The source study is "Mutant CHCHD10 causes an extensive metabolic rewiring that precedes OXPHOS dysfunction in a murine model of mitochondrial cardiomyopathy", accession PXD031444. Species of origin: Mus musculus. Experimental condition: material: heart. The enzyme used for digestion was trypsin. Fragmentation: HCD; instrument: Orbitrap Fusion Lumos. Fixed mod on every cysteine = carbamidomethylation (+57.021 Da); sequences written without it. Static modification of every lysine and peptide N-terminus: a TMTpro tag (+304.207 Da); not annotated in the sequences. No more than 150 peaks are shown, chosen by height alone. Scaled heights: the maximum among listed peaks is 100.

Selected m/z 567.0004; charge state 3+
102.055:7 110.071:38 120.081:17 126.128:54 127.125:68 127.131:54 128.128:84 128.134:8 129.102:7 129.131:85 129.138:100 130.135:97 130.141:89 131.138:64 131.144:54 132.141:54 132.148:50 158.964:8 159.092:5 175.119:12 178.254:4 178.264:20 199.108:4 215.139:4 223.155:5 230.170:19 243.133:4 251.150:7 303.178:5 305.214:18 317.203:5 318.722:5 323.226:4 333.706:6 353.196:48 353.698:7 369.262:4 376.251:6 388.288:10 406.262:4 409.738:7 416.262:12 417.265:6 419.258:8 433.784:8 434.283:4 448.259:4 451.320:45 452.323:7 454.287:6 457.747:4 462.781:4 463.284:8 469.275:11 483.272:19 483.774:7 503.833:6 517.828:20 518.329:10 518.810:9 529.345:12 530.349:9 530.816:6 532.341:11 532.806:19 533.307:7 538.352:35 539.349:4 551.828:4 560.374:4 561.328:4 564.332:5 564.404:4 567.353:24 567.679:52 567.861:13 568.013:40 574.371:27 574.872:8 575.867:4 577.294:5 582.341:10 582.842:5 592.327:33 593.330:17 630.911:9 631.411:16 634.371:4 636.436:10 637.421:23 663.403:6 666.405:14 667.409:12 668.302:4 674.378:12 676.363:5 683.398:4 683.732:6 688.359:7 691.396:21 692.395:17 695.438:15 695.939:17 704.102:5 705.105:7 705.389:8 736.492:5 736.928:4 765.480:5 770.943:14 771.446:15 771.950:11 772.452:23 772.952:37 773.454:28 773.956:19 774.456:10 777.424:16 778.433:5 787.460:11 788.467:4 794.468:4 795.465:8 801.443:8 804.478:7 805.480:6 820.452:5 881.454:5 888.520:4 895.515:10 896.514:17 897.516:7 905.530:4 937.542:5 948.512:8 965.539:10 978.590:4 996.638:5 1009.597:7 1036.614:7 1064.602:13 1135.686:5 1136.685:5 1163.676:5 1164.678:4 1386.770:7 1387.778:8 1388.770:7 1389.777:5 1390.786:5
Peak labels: 175.12 (y1); 303.18 (y2); 416.26 (y3); 529.35 (y4); 666.41 (y5); 333.71 (y5++); 794.47 (y6); 895.52 (y7); 448.26 (y7++); 376.25 (b1); 463.28 (b2); 592.33 (b3); 691.40 (b4); 804.48 (b5); 905.53 (b6); 564.33 (a3); 663.40 (a4); 561.33 (parent-NH3+++); 102.06 (imm(E)); 110.07 (imm(H)); 305.21 (whole tag); 126.13 (tag reporter); 127.13 (tag reporter); 127.13 (tag reporter); 128.13 (tag reporter); 128.13 (tag reporter); 129.13 (tag reporter); 129.14 (tag reporter); 130.14 (tag reporter); 130.14 (tag reporter); 131.14 (tag reporter); 131.14 (tag reporter); 132.14 (tag reporter); 132.15 (tag reporter); 417.27 (y3 iso1); 593.33 (b3 iso1); 667.41 (y5 iso1); 692.40 (b4 iso1); 805.48 (b5 iso1)
Leading candidate: ASEVLTQHLLQR
Conf.: 99%
Mods: only the fixed ones; Bonds covered: 11 of 11; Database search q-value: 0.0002; Source protein: Uncharacterized protein C15orf61 homolog (Q0VG49); Residues whose order the peaks leave open: none
Probable second peptide in the scan: REDLFVVSK/3 at m/z 567.68, with 451.32 (y1); 538.35 (y2); 637.42 (y3); 705.39 (b3); 736.49 (y4); 965.54 (b5); 996.64 (y6); 1064.60 (b6); 1163.68 (b7)